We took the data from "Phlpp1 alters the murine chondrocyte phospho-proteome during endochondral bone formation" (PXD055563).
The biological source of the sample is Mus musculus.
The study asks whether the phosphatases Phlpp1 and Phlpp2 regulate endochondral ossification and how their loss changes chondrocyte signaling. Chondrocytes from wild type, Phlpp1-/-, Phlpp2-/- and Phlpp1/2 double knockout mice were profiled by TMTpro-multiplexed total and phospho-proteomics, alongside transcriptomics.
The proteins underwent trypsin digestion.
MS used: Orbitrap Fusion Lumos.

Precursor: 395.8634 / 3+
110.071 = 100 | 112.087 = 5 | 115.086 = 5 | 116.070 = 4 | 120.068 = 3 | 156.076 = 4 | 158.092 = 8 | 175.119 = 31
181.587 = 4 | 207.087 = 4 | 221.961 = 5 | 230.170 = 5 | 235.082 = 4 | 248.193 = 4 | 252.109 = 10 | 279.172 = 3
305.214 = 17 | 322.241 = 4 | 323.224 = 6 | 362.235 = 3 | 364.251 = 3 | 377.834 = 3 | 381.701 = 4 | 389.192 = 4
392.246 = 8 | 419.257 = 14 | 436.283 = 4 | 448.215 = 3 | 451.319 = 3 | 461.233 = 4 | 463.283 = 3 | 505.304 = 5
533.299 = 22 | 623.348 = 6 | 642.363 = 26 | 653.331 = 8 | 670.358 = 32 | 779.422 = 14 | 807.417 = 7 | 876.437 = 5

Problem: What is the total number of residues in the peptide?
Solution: The peptide has 7 residues.

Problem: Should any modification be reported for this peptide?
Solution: Yes. To report: a TMTpro tag on the N-terminus and oxidation on M6.

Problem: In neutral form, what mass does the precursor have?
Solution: 1184.568 Da, found by subtracting 1.00728 from the m/z and multiplying the difference by 3.

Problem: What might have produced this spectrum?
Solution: [TMTpro]-NNHHNM[Oxidation]V
Reliability: 95%
Other possibilities: none found

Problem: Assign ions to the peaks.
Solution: imm H 110.071; internal NH 252.109; cleaved tag 305.214; b1 419.257; b5(2+) 461.233; a2 505.304; b2 533.299; a3 642.363; b3-NH3 653.331; b3 670.358; a4 779.422; b4 807.417

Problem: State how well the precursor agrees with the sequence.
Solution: Calculated m/z 395.8633 implies an error of +0.2 ppm.

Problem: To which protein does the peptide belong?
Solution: Phospholipid phosphatase 3 (Plpp3, Q99JY8), residues 306 to 312.

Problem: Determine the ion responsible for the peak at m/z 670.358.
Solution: It is b3 at m/z 670.358: the first 3 residues (NNH), charge 1+.